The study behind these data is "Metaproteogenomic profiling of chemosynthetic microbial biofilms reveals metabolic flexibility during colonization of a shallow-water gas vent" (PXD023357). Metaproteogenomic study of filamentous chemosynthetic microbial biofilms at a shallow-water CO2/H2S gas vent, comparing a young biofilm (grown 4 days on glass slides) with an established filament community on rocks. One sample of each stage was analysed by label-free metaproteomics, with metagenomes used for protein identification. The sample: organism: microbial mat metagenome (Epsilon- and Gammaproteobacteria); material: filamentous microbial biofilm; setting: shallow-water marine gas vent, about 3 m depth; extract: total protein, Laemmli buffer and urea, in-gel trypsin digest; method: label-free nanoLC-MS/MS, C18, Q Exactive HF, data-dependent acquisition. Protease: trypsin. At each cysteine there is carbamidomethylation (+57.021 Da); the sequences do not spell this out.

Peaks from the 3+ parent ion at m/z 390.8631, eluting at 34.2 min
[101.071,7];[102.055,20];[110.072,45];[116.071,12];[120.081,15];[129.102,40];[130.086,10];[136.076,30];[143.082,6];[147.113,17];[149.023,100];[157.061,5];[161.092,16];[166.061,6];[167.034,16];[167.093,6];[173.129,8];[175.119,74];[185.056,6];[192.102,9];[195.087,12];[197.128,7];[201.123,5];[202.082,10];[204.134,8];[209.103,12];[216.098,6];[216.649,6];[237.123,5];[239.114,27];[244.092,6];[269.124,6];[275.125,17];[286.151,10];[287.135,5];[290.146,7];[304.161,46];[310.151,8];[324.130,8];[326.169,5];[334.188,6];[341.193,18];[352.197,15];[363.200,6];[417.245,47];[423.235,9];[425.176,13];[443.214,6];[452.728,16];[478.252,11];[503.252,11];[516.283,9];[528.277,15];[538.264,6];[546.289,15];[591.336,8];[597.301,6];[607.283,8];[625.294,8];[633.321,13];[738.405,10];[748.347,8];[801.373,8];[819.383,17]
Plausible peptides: {"LTHAN(+0.98)SEIER": "99%"}
Mods: deamidation on N5
Formula: C48H79N15O19
Calculated monoisotopic mass: 1169.5677 Da
Precursor mass error: -0.2 ppm
Cleavages seen: 7 of 9
Order not shown by the fragments: L1-H3
Identified fragments:
* 175.119 = y1
* 304.161 = y2
* 417.245 = y3
* 546.289 = y4
* 633.321 = y5
* 748.347 = y6
* 819.383 = y7
* 352.197 = b3
* 423.235 = b4
* 538.264 = b5
* 625.294 = b6
* 286.151 = y2-H2O
* 287.135 = y2-NH3
* 528.277 = y4-H2O
* 801.373 = y7-H2O
* 197.128 = b2-H2O
* 334.188 = b3-H2O
* 607.283 = b6-H2O
* 597.301 = a6
* 310.151 = internal THA
* 324.130 = internal HAN(+0.98)
* 425.176 = internal THAN(+0.98)
* 102.055 = immonium E
* 110.072 = immonium H